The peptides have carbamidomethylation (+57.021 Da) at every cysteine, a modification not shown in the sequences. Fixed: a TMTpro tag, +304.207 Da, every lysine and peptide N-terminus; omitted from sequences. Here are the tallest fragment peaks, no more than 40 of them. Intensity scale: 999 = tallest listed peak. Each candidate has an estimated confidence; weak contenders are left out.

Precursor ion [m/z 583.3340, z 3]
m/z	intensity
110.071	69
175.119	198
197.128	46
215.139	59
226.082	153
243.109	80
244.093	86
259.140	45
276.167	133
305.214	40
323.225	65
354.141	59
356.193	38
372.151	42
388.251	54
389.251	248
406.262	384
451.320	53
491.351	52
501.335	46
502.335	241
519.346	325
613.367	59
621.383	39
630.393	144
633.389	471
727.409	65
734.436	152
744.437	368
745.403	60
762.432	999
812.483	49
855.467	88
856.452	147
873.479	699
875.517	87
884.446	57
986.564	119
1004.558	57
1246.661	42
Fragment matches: 175.119: y1; 197.128: int(LT-H2O); 215.139: int(LT); 226.082: int(NE-H2O); 243.109: int(NQ); 244.093: int(NE); 259.140: y2-NH3; 276.167: y2; 305.214: intact tag; 354.141: int(ENQ-H2O); 356.193: int(NQI); 372.151: int(ENQ); 389.251: y3; 406.262: b1; 491.351: a2; 501.335: b2-H2O; 502.335: y4; 519.346: b2; 613.367: y5-NH3; 630.393: y5; 633.389: b3; 727.409: y6-NH3; 734.436: a4; 744.437: y6; 745.403: b4-NH3; 762.432: b4; 855.467: y7-H2O; 856.452: y7-NH3; 873.479: y7; 875.517: b5; 986.564: y8; 1004.558: b6; 1246.661: b8
Putative peptide: TINEIENQILTR
Confidence: 99%
Mods: only the fixed ones
Theoretical neutral mass: 1746.9801 Da
Precursor error: +0.1 ppm
Cleavages seen: 11 of 11
Taxon: Python bivittatus
Precursor neutral mass: 1746.980 Da

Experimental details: The sample derives from Python bivittatus. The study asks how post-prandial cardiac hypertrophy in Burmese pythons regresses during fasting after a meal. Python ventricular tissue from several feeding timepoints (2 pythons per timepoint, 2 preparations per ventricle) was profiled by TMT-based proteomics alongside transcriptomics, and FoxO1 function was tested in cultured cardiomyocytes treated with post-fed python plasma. The sample: material: heart ventricle tissue; mixed: pooled feeding timepoints (TMT multiplex). The protein sample was treated with trypsin for digestion. Acquired on Q Exactive HF-X. Fragment m/z values are singly charged equivalents where a charge could be assigned, and as recorded otherwise.